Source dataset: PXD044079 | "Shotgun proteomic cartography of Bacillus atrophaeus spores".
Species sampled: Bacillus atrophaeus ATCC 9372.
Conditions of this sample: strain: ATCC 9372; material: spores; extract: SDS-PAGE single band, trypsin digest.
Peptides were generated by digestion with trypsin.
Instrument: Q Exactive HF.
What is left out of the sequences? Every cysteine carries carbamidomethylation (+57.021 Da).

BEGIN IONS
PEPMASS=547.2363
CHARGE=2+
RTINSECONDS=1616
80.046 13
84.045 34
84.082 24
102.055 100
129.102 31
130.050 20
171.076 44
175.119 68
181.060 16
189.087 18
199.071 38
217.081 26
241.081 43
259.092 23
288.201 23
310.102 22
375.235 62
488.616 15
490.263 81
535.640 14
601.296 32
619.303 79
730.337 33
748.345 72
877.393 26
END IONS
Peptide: ESEEEDSLR (near certain, 99%)
Modified residues: none; Elemental formula: C42H68N12O22; Calculated mass: 1092.4571 Da; Intensity explained: 79%; Bond coverage: 7 of 8; Taxon: Bacillus atrophaeus; Order not shown by the fragments: E1-S2
Peak annotations:
y(1) 175.119
y(2) 288.201
y(3) 375.235
y(4) 490.263
y(5) 619.303
y(6) 748.345
y(7) 877.393
b(2) 217.081
y(5)-H2O 601.296
y(6)-H2O 730.337
b(2)-H2O 199.071
a(1) 102.055
a(2) 189.087
internal EE-H2O 241.081
internal EE 259.092
imm. E-H2O 84.045